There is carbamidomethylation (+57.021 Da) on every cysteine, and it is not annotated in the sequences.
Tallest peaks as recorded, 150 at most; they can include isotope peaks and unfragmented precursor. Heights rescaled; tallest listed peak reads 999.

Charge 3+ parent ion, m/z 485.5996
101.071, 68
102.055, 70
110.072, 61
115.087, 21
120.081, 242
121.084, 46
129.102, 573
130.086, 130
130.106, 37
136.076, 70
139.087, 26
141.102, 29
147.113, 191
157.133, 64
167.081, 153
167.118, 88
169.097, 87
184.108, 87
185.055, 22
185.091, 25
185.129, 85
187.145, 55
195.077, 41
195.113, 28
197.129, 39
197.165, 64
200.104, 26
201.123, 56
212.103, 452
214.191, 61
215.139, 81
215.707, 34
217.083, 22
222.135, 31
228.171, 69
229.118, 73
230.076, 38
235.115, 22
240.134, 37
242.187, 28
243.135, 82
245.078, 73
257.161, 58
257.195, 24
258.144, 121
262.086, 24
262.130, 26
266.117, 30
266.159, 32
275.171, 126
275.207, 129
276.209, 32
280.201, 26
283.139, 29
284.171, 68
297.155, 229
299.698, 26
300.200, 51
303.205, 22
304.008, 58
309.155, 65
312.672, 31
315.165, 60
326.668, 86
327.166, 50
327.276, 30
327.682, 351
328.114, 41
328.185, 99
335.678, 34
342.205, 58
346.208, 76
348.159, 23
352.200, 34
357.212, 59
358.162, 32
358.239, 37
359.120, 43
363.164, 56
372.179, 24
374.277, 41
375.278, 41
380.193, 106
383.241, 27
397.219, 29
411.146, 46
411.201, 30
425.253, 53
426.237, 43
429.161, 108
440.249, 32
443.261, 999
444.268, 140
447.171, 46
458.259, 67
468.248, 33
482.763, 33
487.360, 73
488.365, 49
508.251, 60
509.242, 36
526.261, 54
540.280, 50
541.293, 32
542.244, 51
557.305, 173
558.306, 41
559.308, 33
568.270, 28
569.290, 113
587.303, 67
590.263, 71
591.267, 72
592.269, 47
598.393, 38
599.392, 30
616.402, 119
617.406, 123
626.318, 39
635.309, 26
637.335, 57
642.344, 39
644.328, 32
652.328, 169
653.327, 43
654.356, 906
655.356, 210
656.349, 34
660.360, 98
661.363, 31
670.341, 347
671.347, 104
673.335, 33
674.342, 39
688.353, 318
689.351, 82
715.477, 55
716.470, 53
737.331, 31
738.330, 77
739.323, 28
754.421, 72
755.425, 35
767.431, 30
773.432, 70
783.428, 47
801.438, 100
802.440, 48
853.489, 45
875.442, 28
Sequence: KIDETTLPNPAQK
Certainty: 99%
Mods: none | Monoisotopic mass: 1453.7777 Da | Mass error: -0.5 ppm | Share of listed intensity explained: 63% | Cleavages seen: 10 of 12 | Source protein: Coproporphyrinogen-III oxidase (hemN_1, A0AAI8QFA6) | Protein positions: 255-267 | Taxon: Helicobacter cinaedi | Stretches of unproven order: K1-I2, E4-T5
Peak labels:
147.11  y1
275.17  y2
346.21  y3
443.26  y4
222.14  y4++
557.31  y5
654.36  y6
327.68  y6++
767.43  y7
242.19  b2
357.21  b3
587.30  b5
688.35  b6
801.44  b7
129.10  y1-H2O
130.09  y1-NH3
257.16  y2-H2O
258.14  y2-NH3
425.25  y4-H2O
426.24  y4-NH3
540.28  y5-NH3
637.34  y6-NH3
468.25  b4-H2O
235.12  b4-NH3++
569.29  b5-H2O
670.34  b6-H2O
335.68  b6-H2O++
783.43  b7-H2O
214.19  a2
559.31  a5
660.36  a6
141.10  int. PA-CO
169.10  int. PA
184.11  int. PN-CO
187.15  int. TL-CO
197.13  int. TL-H2O
200.10  int. AQ
201.12  int. ID-CO
212.10  int. PN
215.14  int. TL
217.08  int. DE-CO
229.12  int. ID
245.08  int. DE
283.14  int. NPA
297.16  int. PAQ
309.16  int. PNP
358.16  int. IDE
380.19  int. PNPA
411.20  int. NPAQ
447.17  int. DETT
508.25  int. PNPAQ
101.07  imm Q
102.06  imm E
130.11  y1-H2O iso1
328.19  y6++ iso1
444.27  y4 iso1
558.31  y5 iso1
655.36  y6 iso1
661.36  a6 iso1
671.35  b6-H2O iso1
689.35  b6 iso1
802.44  b7 iso1
Probable second peptide in the scan: M(ox)NKAEFVELVKK, charge 3, m/z 484.60; its peaks: b2 262.09, y2 275.21, y3 374.28, y4 487.36, b5 590.26, y5 616.40, b6 737.33

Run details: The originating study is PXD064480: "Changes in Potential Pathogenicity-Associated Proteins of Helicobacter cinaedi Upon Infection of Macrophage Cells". The sample was sourced from Helicobacter cinaedi CCUG 18818 = ATCC BAA-847. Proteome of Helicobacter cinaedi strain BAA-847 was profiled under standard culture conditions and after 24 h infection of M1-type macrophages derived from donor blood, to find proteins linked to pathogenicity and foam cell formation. The protease used was trypsin. MS instrument: Q Exactive HF.